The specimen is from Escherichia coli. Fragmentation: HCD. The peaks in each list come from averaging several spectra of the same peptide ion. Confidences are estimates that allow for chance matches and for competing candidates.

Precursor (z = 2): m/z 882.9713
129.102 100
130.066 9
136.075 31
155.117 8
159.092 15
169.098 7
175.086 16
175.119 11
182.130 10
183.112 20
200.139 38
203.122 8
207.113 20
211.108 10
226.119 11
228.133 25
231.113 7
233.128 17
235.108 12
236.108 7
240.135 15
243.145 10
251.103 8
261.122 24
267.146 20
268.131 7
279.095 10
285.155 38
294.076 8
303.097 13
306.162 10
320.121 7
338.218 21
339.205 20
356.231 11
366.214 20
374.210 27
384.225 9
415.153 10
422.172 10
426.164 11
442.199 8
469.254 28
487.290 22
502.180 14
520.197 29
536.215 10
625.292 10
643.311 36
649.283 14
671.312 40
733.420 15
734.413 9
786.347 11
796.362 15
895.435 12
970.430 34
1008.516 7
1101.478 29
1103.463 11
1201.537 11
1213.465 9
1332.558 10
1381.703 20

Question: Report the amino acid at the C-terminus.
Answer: Aspartate, symbol D.

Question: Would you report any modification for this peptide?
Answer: Yes. Modification list: carbamidomethylation on C14.

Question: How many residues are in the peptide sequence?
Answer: 15 residues in total.

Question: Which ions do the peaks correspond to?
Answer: 294.076 (y2 +C(+57.02)D), 422.172 (y3 +K), 536.215 (y4 +N), 649.283 (y5 +L), 796.362 (y6 +F), 895.435 (y7 +V), 1008.516 (y8 +I), 1381.703 (y11 +PYI), 228.133 (b2 +QV), 285.155 (b3 +G), 384.225 (b4 +V), 211.108 (b2-NH3), 267.146 (b3-H2O), 268.131 (b3-NH3), 366.214 (b4-H2O), 200.139 (a2), 356.231 (a4), 374.210 (internal PYI), 487.290 (internal PYII), 733.420 (internal PYIIVF), 136.075 (imm(Y)), 734.413 (internal PYIIVF 13C)

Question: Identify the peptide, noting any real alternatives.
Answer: QVGVPYIIVFLNKC(+57.02)D (prob. 0.99)

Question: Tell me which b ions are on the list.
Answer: b2, b3 and b4.